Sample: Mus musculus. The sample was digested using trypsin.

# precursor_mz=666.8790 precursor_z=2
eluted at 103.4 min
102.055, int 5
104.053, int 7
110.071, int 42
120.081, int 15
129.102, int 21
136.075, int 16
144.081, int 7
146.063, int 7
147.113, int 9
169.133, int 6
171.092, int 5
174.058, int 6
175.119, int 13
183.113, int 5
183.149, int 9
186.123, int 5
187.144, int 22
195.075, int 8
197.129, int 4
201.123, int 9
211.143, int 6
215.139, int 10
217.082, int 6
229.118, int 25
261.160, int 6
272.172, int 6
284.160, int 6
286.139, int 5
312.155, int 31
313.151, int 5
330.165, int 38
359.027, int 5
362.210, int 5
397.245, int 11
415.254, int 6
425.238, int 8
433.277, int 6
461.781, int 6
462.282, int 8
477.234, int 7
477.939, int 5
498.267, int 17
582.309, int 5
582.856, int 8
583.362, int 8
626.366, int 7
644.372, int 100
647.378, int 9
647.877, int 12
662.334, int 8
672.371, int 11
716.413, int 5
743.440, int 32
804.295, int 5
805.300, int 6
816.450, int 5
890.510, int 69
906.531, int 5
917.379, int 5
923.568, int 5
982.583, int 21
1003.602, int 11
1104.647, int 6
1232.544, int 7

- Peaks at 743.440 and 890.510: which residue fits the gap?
  The gap comes to 147.070. The residue that fits is phenylalanine (F), residue mass 147.068.

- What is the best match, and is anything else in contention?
  SELLFRQRQR
Probability correct: 0.98

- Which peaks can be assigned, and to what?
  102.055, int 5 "immonium E"
104.053, int 7 "?"
110.071, int 42 "?"
120.081, int 15 "immonium F"
129.102, int 21 "?"
136.075, int 16 "?"
144.081, int 7 "?"
146.063, int 7 "?"
147.113, int 9 "?"
169.133, int 6 "?"
171.092, int 5 "?"
174.058, int 6 "?"
175.119, int 13 "y_1"
183.113, int 5 "?"
183.149, int 9 "?"
186.123, int 5 "?"
187.144, int 22 "?"
195.075, int 8 "?"
197.129, int 4 "?"
201.123, int 9 "?"
211.143, int 6 "?"
215.139, int 10 "?"
217.082, int 6 "b_2"
229.118, int 25 "?"
261.160, int 6 "?"
272.172, int 6 "?"
284.160, int 6 "?"
286.139, int 5 "?"
312.155, int 31 "b_3-H2O"
313.151, int 5 "?"
330.165, int 38 "b_3"
359.027, int 5 "?"
362.210, int 5 "?"
397.245, int 11 "?"
415.254, int 6 "?"
425.238, int 8 "b_4-H2O"
433.277, int 6 "?"
461.781, int 6 "?"
462.282, int 8 "?"
477.234, int 7 "?"
477.939, int 5 "?"
498.267, int 17 "?"
582.309, int 5 "?"
582.856, int 8 "?"
583.362, int 8 "?"
626.366, int 7 "?"
644.372, int 100 "?"
647.378, int 9 "?"
647.877, int 12 "?"
662.334, int 8 "?"
672.371, int 11 "?"
716.413, int 5 "?"
743.440, int 32 "y_5"
804.295, int 5 "?"
805.300, int 6 "?"
816.450, int 5 "?"
890.510, int 69 "y_6"
906.531, int 5 "?"
917.379, int 5 "?"
923.568, int 5 "?"
982.583, int 21 "?"
1003.602, int 11 "y_7"
1104.647, int 6 "?"
1232.544, int 7 "?"